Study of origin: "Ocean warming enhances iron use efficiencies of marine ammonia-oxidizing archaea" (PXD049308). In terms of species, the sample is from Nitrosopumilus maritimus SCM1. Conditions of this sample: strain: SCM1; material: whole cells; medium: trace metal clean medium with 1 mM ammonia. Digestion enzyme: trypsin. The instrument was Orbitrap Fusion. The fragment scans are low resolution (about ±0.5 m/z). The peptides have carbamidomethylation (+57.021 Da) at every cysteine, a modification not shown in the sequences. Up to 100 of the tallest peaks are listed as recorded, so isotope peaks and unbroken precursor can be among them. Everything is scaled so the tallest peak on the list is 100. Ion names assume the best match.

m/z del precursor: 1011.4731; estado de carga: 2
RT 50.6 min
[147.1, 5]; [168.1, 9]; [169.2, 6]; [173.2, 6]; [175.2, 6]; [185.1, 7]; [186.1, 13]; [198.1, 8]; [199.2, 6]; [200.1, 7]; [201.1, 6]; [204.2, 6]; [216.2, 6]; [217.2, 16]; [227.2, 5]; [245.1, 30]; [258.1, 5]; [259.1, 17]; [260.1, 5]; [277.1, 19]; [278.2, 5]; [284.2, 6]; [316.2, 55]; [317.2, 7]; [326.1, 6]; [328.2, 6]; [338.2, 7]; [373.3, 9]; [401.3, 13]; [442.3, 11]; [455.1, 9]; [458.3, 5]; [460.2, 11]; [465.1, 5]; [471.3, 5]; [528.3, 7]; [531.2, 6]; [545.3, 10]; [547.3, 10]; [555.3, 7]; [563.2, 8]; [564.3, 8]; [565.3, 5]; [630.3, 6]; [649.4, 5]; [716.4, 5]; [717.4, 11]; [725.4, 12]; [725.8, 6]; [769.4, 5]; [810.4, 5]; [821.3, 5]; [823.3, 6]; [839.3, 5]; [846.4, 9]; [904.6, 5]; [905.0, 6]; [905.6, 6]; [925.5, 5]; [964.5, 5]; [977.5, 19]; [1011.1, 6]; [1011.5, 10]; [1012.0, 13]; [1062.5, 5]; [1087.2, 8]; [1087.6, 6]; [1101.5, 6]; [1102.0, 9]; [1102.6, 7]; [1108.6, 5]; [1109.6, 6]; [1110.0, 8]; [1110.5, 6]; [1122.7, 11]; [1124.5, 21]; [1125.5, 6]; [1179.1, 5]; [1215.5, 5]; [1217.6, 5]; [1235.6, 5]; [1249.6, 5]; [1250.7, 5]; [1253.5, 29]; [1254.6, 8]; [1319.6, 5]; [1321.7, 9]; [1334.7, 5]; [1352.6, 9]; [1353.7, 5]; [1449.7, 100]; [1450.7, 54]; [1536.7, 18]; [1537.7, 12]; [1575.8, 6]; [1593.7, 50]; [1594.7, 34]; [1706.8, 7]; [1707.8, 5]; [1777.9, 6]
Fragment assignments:
| m/z | ion |
|---|---|
| 175.2 | y_1 |
| 338.2 | y_2 |
| 630.3 | y_4 |
| 717.4 | y_5 |
| 846.4 | y_6 |
| 977.5 | y_7 |
| 1124.5 | y_8 |
| 563.2 | y_8²⁺ |
| 1253.5 | y_9 |
| 1352.6 | y_10 |
| 1449.7 | y_11 |
| 725.4 | y_11²⁺ |
| 1536.7 | y_12 |
| 1593.7 | y_13 |
| 1706.8 | y_14 |
| 1777.9 | y_15 |
| 245.1 | b_2 |
| 316.2 | b_3 |
| 769.4 | b_8 |
| 1235.6 | y_9-H2O |
| 1334.7 | y_10-H2O |
| 1575.8 | y_13-H2O |
| 227.2 | b_2-H2O |
| 555.3 | b_6-H2O |
| 217.2 | a_2 |
| 401.3 | a_4 |
| 458.3 | a_5 |
| 545.3 | a_6 |
| 1125.5 | y_8+i |
| 1254.6 | y_9+i |
| 1353.7 | y_10+i |
| 1450.7 | y_11+i |
| 1594.7 | y_13+i |
| 1707.8 | y_14+i |
Possible peptides: {"MLALGSPVEFMESYEYR": "99%"}
Calculated mass: 2020.9274 Da | Share of listed intensity explained: 56% | Cleavages seen: 14 of 16 | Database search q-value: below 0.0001 | Neutral mass: 2020.932 Da